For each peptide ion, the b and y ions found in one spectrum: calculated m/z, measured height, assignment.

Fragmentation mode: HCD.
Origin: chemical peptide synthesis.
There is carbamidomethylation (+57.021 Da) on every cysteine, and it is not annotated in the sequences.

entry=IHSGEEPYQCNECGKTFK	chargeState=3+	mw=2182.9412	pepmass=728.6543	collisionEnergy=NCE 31
Ion m/z|Relative|Ion
147.113|0.130|y1
251.150|1.000|b2
294.181|0.140|y2
327.148|0.030|b6^2
338.182|0.150|b3
370.692|0.030|y6^2
375.674|0.160|b7^2
395.229|0.200|y3
435.213|0.010|y7^2
457.206|0.020|b8^2
492.234|0.030|y8^2
521.235|0.030|b9^2
523.324|0.030|y4
524.246|0.100|b5
572.250|0.080|y9^2
580.345|0.130|y5
601.251|0.010|b10^2
636.279|0.110|y10^2
653.289|0.640|b6
717.811|0.020|y11^2
740.376|0.200|y6
750.342|0.080|b7
766.337|0.490|y12^2
830.858|0.050|y13^2
869.419|0.110|y7
895.380|0.080|y14^2
913.405|0.180|b8
923.890|0.100|y15^2
945.891|0.010|b16^2
967.406|0.440|y16^2
983.461|0.190|y8
1035.936|0.020|y17^2
1041.464|0.080|b9
1143.492|0.280|y9
1271.551|0.100|y10
1434.614|0.020|y11
1531.667|0.050|y12

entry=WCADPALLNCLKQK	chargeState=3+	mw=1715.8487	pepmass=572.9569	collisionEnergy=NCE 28
Ion m/z|Relative|Ion
147.113|0.140|y1
275.171|0.080|y2
347.117|0.230|b2
395.716|0.040|y6^2
403.266|0.070|y3
452.258|0.080|y7^2
508.800|0.070|y8^2
516.350|0.040|y4
533.181|0.030|b4
544.318|0.020|y9^2
592.845|1.000|y10^2
650.358|0.260|y11^2
676.381|0.080|y5
685.877|0.780|y12^2
701.271|0.130|b6
765.892|0.700|y13^2
785.879|0.020|b13^2
790.424|0.280|y6
814.355|0.110|b7
903.508|0.280|y7
1016.592|0.100|y8
1184.682|0.070|y10

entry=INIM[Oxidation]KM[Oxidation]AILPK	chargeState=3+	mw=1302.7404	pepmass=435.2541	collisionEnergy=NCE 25
Ion m/z|Relative|Ion
147.113|0.050|y1
228.134|0.240|b2
244.166|0.500|y2
341.218|0.020|b3
344.707|0.010|y6^2
357.250|0.160|y3
382.196|0.010|b6^2
408.754|0.050|y7^2
417.714|0.040|b7^2
470.334|0.050|y4
474.256|0.020|b8^2
482.272|0.230|y8^2
488.254|0.020|b4
538.814|0.590|y9^2
541.371|0.080|y5
595.835|1.000|y10^2
616.349|0.020|b5
688.406|0.050|y6
816.501|0.050|y7
834.421|0.040|b7
947.505|0.070|b8
963.537|0.020|y8

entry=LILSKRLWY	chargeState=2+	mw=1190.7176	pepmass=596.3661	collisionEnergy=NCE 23
Ion m/z|Relative|Ion
227.175|0.667|b2
483.282|1.000|y7^2
505.829|0.333|b8^2
852.473|0.333|y6
965.557|1.000|y7